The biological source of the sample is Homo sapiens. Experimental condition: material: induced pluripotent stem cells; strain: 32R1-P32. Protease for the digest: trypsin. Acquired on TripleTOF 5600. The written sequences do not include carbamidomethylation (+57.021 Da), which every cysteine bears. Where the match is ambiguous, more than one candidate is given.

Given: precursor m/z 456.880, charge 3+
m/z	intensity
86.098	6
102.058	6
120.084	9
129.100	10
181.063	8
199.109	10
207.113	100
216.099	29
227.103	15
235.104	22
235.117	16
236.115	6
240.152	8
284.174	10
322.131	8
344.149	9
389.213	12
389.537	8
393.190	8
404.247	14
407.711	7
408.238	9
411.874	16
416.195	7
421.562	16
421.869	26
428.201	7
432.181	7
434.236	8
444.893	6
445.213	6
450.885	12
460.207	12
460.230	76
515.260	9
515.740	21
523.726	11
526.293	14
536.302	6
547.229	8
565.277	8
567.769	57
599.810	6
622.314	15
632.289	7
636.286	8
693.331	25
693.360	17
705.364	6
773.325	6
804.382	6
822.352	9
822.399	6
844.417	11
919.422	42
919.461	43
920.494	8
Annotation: {"284.174": "y2", "565.277": "y5", "622.314": "y6", "693.331": "y7", "822.399": "y8", "919.422": "y9", "460.230": "y9++", "567.769": "y11++", "235.104": "b2", "804.382": "y8-H2O", "515.740": "y10-NH3++", "632.289": "y12-H2O++", "432.181": "b4-H2O", "207.113": "a2", "450.885": "p-H2O+++", "199.109": "int PE-CO", "216.099": "int SQ", "227.103": "int PE", "120.084": "immonium F"}
Rank 1: SFSQPEAGGSHHK (confident)
Elemental formula: C58H85N19O20
Calculated monoisotopic mass: 1367.6218 Da
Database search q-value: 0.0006
Source protein: Heterogeneous nuclear ribonucleoprotein L-like (HNRNPLL, Q8WVV9)
Residues: 59-71
Taxon: Homo sapiens
Order taken from the database: S1-F2, S3-Q4, G9-H11, H12-K13